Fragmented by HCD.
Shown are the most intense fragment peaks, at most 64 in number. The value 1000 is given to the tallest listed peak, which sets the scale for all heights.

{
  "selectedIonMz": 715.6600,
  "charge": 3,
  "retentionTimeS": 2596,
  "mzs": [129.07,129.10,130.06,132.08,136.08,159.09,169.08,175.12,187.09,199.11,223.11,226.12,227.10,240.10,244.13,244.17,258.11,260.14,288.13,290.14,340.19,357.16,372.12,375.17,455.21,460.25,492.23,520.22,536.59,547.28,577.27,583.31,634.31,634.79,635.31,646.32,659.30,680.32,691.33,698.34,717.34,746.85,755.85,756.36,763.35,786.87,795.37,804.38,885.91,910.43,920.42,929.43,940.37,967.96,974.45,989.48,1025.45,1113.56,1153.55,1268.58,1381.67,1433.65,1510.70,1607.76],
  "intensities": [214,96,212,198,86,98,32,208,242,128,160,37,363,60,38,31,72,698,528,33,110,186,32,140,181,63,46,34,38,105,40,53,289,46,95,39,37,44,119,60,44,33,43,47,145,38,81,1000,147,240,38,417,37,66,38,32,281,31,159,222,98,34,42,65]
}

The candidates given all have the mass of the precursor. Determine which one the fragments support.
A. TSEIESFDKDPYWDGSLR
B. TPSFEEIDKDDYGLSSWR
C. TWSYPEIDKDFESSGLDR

Candidate C. Matched b and y ions: 2 for A, 4 for B and 22 for C.

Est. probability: 90%
Labelled peaks: 136.08 = imm(Y); 159.09 = imm(W); 175.12 = y1; 199.11 = PE-28 internal; 227.10 = PE internal; 244.13 = DK internal; 260.14 = a2; 288.13 = b2; 290.14 = y2; 340.19 = PEI internal; 357.16 = b3-18; 375.17 = b3; 455.21 = PEID internal; 460.25 = y4; 520.22 = b4-18; 547.28 = y5; 577.27 = y10^2; 583.31 = PEIDK internal; 634.31 = y6; 634.79 = y11^2; 691.33 = y12^2; 698.34 = PEIDKD internal; 746.85 = y13-18^2; 755.85 = y13^2; 756.36 = y13^2 iso1; 763.35 = y7; 795.37 = y14-18^2; 804.38 = y14^2; 885.91 = y15^2; 910.43 = y8; 920.42 = y16-18^2; 929.43 = y16^2; 1025.45 = y9; 1153.55 = y10; 1268.58 = y11; 1381.67 = y12; 1510.70 = y13; 1607.76 = y14